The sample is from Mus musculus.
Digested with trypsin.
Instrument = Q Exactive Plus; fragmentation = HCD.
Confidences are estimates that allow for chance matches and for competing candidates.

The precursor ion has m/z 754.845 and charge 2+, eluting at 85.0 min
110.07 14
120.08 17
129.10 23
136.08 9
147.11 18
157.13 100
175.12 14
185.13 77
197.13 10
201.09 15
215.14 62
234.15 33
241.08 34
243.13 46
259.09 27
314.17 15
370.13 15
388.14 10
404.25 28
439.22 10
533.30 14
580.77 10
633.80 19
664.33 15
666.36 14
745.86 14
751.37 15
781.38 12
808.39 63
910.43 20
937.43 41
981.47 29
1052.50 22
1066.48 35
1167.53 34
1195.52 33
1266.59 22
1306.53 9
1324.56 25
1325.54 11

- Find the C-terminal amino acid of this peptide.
  That is lysine (K).

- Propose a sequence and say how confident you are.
  ALEEEEGSMEGLSK [very high, 99%]

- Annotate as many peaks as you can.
  147.11 -> y1 +K | 234.15 -> y2 +S | 404.25 -> y4 +GL | 533.30 -> y5 +E | 664.33 -> y6 +M | 751.37 -> y7 +S | 808.39 -> y8 +G | 937.43 -> y9 +E | 1066.48 -> y10 +E | 1195.52 -> y11 +E | 1324.56 -> y12 +E | 185.13 -> b2 +AL | 314.17 -> b3 +E | 129.10 -> y1-18 | 157.13 -> a2 | 215.14 -> internal-LE-28 | 241.08 -> internal-EE-18 | 243.13 -> internal-LE | 259.09 -> internal-EE | 370.13 -> internal-EEE-18 | 388.14 -> internal-EEE

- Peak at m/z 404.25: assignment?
  That's y4 at m/z 404.25, in other words the last 4 residues (GLSK), charge 1+.